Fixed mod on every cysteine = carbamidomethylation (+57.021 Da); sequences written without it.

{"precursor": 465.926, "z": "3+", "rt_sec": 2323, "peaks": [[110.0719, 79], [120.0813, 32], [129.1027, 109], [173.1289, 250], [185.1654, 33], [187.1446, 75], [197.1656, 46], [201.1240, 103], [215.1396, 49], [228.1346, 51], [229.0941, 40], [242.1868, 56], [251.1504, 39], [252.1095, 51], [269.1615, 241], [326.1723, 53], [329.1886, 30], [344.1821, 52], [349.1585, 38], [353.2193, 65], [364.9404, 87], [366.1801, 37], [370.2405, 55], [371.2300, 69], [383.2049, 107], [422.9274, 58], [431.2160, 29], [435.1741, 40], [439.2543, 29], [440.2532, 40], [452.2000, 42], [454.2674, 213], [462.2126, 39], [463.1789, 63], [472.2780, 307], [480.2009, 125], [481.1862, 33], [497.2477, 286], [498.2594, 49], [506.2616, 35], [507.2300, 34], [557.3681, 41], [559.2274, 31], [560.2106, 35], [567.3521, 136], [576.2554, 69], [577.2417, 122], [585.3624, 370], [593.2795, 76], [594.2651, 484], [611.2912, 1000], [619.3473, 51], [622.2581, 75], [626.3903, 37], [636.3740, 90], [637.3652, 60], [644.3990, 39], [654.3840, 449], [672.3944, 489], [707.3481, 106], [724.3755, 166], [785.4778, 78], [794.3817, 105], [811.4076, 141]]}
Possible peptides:
  KLETLSLNNNHL, probability 99%
Modified residues: none
Elemental formula: C60H102N18O20
Calculated monoisotopic mass: 1394.7518 Da
Matched intensity: 78%
Protein's organism: Homo sapiens
Measured neutral mass: 1394.756 Da
Residues the ladder does not order: K1-L2, H11-L12
Peak identities: 110.07 = H immonium | 173.13 = int(LS-CO) | 187.14 = int(TL-CO) | 201.12 = int(LS) | 215.14 = int(TL) | 228.13 = int(LN) | 229.09 = int(NN) | 242.19 = b2+ | 251.15 = y2-H2O+ | 252.11 = int(NH) | 269.16 = y2+ | 326.17 = int(LET-H2O) | 344.18 = int(LET) | 353.22 = b3-H2O+ | 366.18 = y3-NH3+ | 371.23 = b3+ | 383.20 = y3+ | 431.22 = int(ETLS) | 454.27 = b4-H2O+ | 472.28 = b4+ | 497.25 = y4+ | 557.37 = a5+ | 567.35 = b5-H2O+ | 585.36 = b5+ | 594.27 = y5-NH3+ | 611.29 = y5+ | 644.40 = a6+ | 654.38 = b6-H2O+ | 672.39 = b6+ | 707.35 = y6-NH3+ | 724.38 = y6+ | 785.48 = b7+ | 794.38 = y7-NH3+ | 811.41 = y7+

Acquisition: Biological source: Homo sapiens. Fragmentation = HCD.